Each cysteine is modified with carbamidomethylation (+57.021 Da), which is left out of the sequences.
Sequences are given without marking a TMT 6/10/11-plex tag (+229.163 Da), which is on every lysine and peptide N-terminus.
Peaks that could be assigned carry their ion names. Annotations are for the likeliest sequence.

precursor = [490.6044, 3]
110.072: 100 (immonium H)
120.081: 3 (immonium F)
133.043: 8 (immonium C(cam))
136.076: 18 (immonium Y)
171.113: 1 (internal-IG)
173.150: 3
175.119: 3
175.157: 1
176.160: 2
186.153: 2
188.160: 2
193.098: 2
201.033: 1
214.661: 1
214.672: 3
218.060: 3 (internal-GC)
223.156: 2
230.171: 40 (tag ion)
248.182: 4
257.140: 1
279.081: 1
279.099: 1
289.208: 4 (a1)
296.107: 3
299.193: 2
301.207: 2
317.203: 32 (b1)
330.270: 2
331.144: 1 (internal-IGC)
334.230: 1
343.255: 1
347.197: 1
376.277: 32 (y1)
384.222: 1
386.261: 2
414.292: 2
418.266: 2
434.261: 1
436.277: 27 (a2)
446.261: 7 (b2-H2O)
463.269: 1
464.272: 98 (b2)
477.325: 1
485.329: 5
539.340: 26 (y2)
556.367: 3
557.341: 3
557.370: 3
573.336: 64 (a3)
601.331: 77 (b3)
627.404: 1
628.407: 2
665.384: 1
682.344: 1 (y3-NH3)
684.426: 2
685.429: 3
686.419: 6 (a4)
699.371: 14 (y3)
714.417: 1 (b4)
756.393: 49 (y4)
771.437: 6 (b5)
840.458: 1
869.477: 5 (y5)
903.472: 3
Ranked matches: {"SFHIGCYK": "99%"}
Mods: only the fixed ones
Formula: C62[13C]8H106N14[15N]2O16S
Monoisotopic mass: 1468.7903 Da
Error: +0.8 ppm
Taxon: Homo sapiens
Precursor neutral mass: 1468.791 Da

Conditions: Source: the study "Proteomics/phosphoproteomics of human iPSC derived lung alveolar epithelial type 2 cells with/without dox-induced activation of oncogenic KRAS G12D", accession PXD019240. Origin (species): Homo sapiens. Sample details: strain: iPSC line with NKX2-1 GFP and SFTPC tdTomato reporters; material: iPSC-derived alveolar epithelial type 2 cells; genotype: doxycycline-inducible KRAS G12D in AAVS1; extract: whole proteome; tmt mix: doxycycline vs vehicle. The proteins had been digested by trypsin. MS used: Q Exactive HF-X. The software merged each recognised isotope cluster into one peak at charge 1.